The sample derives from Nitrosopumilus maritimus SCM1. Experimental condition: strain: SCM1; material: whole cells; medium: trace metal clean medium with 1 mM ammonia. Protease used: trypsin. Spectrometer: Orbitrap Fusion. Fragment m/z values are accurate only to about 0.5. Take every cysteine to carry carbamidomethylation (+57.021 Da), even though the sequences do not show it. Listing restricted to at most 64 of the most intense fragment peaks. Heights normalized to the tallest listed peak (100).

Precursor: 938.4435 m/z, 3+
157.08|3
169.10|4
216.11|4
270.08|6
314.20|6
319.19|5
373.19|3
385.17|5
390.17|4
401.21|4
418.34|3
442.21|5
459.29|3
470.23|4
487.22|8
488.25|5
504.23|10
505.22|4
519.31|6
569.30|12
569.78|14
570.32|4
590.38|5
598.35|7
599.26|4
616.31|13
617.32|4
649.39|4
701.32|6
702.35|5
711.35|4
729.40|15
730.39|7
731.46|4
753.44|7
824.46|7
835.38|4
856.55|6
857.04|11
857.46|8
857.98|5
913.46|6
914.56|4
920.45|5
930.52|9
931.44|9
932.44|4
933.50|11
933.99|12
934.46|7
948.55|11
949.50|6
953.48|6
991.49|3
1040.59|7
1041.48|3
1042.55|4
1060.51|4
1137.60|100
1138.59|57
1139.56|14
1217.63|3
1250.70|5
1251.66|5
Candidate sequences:
1) GFNANPFSIPDGMSQIPSEAYATAEAK (99%)
Monoisotopic mass: 2812.3014 Da
Share of listed intensity explained: 56%
Cleavages seen: 15 of 26
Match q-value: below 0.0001
Protein's organism: Nitrosopumilus maritimus
What each peak is:
- y11, 1137.60
- y11 isotope, 1138.59
- y11++, 569.30
- b9, 948.55
- y18++, 933.50
- b5, 504.23
- b9-H2O, 930.52
- b5-NH3, 487.22
- y7, 753.44
- y8, 824.46
- y10, 1040.59
- y9, 953.48
- y5, 519.31
- b9 isotope, 949.50
- y12, 1250.70
- y6, 590.38
- b3, 319.19
- y12 isotope, 1251.66
- b4, 390.17
- y4-NH3, 401.21
- b8, 835.38
- b5 isotope, 505.22
- y10 isotope, 1041.48
- y4, 418.34
- b12, 1217.63
- b4-NH3, 373.19